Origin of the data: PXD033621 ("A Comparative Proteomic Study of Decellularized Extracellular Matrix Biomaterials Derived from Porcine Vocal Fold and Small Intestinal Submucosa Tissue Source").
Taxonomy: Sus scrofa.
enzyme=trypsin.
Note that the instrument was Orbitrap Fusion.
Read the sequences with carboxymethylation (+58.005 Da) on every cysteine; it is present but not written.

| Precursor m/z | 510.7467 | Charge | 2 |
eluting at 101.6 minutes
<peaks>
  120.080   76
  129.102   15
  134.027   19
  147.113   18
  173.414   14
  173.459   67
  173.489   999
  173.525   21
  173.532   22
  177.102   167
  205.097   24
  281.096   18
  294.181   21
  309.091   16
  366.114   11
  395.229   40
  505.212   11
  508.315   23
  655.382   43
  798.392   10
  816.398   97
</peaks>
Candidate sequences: {"GFCFITFK": "99%"}
Chemical formula: C50H69N9O12S
Theoretical neutral mass: 1019.4786 Da
Error: +0.2 ppm
Bond coverage: 6 of 7
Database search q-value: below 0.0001
What each peak is:
ion	m/z
y1	147.113
y2	294.181
y3	395.229
y4	508.315
y5	655.382
y6	816.398
b2	205.097
b3	366.114
y1-18	129.102
y6-18	798.392
a2	177.102
imm. F	120.080